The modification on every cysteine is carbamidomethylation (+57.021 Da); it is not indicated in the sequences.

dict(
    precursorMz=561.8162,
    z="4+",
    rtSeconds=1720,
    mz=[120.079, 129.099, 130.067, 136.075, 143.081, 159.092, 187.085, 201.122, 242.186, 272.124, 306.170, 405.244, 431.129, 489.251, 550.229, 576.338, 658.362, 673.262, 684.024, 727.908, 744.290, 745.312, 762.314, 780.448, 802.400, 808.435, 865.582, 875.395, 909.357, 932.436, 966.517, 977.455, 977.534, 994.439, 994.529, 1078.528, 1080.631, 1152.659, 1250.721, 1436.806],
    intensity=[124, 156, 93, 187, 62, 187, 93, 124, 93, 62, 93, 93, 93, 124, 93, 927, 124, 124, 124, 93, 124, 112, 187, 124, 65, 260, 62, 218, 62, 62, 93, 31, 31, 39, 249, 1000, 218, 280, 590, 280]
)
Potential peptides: {"LKQQYFWVAASLHDIIRR": 0.90}
Mods: none; Chemical formula: C105H162N30O25; Share of listed intensity explained: 50%; Precursor neutral mass: 2243.236 Da; Residues the ladder does not order: L1-K2, Q3-F6, A10-L12, H13-R18
Peak assignments: y6(2+) 405.244 | y9 1080.631 | y10(2+) 576.338 | y11 1250.721 | y12 1436.806 | b2 242.186 | b6 808.435 | b7 994.529 | b7-NH3(2+) 489.251 | a7 966.517 | AA internal 143.081 | SL internal 201.122 | F immonium 120.079 | Y immonium 136.075 | W immonium 159.092

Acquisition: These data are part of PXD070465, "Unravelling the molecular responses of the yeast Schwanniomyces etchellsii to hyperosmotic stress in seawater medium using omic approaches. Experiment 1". Recorded for this sample: organism: Schwanniomyces etchellsii; strain: CECT 11406; material: yeast cells. Protease used: trypsin. Mass spectrometer: TripleTOF 6600+.